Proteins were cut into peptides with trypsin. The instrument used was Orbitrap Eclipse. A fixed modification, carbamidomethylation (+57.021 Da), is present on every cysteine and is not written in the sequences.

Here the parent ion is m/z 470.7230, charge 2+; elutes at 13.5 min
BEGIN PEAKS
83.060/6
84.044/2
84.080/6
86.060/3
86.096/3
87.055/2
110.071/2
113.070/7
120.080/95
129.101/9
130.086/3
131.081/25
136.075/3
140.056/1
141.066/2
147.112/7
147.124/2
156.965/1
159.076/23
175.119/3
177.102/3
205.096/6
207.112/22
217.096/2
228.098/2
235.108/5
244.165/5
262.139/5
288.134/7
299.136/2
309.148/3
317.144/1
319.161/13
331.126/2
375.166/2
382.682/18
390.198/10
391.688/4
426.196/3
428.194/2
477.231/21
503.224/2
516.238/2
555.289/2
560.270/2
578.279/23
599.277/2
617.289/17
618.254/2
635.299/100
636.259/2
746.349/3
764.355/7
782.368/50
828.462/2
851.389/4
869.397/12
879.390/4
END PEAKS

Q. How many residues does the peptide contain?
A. 10 residues long.

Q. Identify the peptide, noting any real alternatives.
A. ASFGTSAGDK
Chance of being right: 0.99

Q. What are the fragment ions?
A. 84.080 -> imm(K-NH3) | 120.080 -> imm(F) | 129.101 -> y1-H2O+ | 130.086 -> y1-NH3+ | 131.081 -> a2+ | 141.066 -> b2-H2O+ | 147.112 -> y1+ | 159.076 -> b2+ | 177.102 -> int. FG-CO | 205.096 -> int. FG | 207.112 -> int. SF-CO | 217.096 -> int. SF-H2O | 235.108 -> int. SF | 262.139 -> y2+ | 288.134 -> b3-H2O+ | 309.148 -> y7-H2O++ | 317.144 -> int. GTSA | 319.161 -> y3+ | 331.126 -> int. SAGD | 382.682 -> y8-H2O++ | 390.198 -> y4+ | 391.688 -> y8++ | 426.196 -> y9-H2O++ | 477.231 -> y5+ | 560.270 -> y6-H2O+ | 578.279 -> y6+ | 617.289 -> y7-H2O+ | 635.299 -> y7+ | 764.355 -> y8-H2O+ | 782.368 -> y8+ | 851.389 -> y9-H2O+ | 869.397 -> y9+